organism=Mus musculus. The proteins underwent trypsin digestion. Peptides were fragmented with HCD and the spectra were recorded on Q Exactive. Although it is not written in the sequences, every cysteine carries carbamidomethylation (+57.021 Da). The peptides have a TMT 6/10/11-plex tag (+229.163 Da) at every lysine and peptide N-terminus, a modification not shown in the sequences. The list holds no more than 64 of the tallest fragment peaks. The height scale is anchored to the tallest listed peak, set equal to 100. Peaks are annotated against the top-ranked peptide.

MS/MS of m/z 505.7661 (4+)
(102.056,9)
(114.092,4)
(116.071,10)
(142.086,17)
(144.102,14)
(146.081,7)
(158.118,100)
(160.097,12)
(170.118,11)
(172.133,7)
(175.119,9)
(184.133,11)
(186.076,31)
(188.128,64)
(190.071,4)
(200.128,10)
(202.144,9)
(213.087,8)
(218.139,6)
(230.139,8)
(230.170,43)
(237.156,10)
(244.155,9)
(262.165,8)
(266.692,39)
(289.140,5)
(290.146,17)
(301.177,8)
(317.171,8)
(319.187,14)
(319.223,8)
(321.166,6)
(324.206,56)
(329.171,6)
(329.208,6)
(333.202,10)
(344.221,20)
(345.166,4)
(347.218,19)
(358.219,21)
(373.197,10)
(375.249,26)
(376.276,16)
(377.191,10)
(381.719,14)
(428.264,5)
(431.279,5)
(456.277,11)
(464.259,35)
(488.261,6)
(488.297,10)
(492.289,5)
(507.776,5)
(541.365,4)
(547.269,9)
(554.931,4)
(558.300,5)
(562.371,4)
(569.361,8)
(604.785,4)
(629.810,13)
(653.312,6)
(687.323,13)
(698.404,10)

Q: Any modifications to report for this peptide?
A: Modifications to report: none.

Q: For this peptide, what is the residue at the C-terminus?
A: Lysine, K.

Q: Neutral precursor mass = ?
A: The calculation (m/z − 1.00728) × 4 returns 2019.035 Da.

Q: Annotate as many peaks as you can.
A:
mz,ion
376.276,y1+
266.692,y2++
324.206,y3++
381.719,y4++
547.269,y7++
604.785,y8++
653.312,y9++
237.156,b2++
358.219,b4++
464.259,b6++
507.776,b7++
629.810,b9++
687.323,b10++
456.277,b2-NH3+
569.361,b3-NH3+
698.404,b4-NH3+
102.056,Imm-E
230.170,whole tag

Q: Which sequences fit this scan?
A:
1) SRLEPDSEDDDRK (very strong, 99%)

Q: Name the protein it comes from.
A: Unconventional myosin-XVIIIa (Myo18a, A0A4Y5WWJ7), residues 2242 to 2254.